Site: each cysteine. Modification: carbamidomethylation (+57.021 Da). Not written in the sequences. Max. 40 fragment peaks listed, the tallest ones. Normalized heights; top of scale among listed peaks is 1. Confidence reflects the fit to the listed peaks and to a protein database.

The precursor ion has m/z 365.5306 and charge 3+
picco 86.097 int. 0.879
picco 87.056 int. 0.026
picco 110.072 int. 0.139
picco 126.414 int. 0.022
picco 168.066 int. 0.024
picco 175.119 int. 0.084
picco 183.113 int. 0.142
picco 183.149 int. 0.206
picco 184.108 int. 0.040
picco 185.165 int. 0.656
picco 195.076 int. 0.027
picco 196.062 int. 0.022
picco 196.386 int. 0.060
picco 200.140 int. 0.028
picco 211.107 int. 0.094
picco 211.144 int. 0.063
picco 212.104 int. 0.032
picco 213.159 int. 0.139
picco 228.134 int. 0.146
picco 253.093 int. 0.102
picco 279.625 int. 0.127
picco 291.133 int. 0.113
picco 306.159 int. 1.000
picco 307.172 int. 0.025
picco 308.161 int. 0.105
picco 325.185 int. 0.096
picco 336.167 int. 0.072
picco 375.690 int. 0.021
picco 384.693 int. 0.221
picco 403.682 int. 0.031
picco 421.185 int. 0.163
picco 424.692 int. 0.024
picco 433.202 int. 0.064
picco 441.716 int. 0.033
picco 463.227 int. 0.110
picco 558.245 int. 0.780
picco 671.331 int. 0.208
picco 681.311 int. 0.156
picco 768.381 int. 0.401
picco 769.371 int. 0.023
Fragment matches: y1 +R = 175.119, y2 +M = 306.159, y3 +D = 421.185, y4 +H = 558.245, y4(2+) = 279.625, y5 +L = 671.331, y5(2+) = 336.167, y6 +P = 768.381, y6(2+) = 384.693, y7(2+) +N = 441.716, b2 +VL = 213.159, y6-H2O(2+) = 375.690, y7-NH3(2+) = 433.202, a2 = 185.165, internal-PL-CO = 183.149, internal-NP-CO = 184.108, internal-LN-CO = 200.140, internal-PL = 211.144, internal-NP = 212.104, internal-LN = 228.134, internal-HD = 253.093, internal-LNP = 325.185, internal-PLHD = 463.227, L/I immonium = 86.097, N immonium = 87.056, H immonium = 110.072
Best hit: VLNPLHDMR [0.99]
Modified residues: none
Elemental formula: C47H79N15O13S
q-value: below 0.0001
From protein: N-acetyltransferase domain-containing protein (SMACR_08145, A0A8S8ZEU4)
Position in protein: 116-124
Species: Sordaria macrospora
Residues the ladder does not order: V1-L2

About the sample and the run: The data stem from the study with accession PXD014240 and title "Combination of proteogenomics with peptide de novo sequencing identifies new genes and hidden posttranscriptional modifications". Biological source: Sordaria macrospora. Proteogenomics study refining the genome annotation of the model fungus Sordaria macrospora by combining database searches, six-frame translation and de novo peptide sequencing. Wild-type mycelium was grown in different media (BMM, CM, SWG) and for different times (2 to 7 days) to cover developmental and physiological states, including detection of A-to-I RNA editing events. Experimental condition: strain: R19027 (wild type); genotype: wild type; genome: PRJNA391581; material: mycelium; time: 7 days; medium: BMM liquid medium; method: trypsin digestion, pH 8. Proteins were proteolysed with trypsin.